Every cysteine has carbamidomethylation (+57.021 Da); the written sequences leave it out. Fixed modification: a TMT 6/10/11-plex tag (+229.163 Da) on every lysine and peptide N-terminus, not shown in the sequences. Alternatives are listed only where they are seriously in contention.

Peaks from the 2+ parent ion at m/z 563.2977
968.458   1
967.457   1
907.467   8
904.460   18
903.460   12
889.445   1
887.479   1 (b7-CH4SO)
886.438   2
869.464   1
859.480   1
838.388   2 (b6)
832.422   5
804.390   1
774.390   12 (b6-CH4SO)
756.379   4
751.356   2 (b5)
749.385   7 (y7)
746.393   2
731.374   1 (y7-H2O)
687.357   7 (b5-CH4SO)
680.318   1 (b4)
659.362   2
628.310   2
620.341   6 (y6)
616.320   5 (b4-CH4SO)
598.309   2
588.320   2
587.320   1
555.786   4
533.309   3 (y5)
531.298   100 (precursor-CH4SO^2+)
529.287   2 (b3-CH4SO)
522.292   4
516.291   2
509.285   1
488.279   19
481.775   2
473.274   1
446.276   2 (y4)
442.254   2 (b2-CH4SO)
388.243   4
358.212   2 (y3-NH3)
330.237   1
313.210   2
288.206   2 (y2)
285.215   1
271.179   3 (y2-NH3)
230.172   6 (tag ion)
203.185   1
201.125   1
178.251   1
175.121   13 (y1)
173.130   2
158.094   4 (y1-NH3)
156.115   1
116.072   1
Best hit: M[+15.9949]ESSASLR (confidence 0.99)
Monoisotopic mass: 1124.5699 Da
Mass error: +9.7 ppm
Share of listed intensity explained: 61%
Backbone bonds with an ion: 7 of 7
Protein's organism: Desulfitobacterium hafniense

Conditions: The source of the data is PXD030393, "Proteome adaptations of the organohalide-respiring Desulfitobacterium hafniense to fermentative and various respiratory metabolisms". The sample was obtained from Desulfitobacterium hafniense DCB-2. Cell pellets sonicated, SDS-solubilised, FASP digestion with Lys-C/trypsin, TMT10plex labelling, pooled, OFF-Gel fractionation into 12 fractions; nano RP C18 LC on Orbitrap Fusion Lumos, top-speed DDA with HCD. Experimental condition: strain: DCB-2; material: cells; extract: OFF-Gel peptide fraction; fraction: 07. Proteins were proteolysed with trypsin. MS/MS on Orbitrap Fusion Lumos, fragmentation by HCD.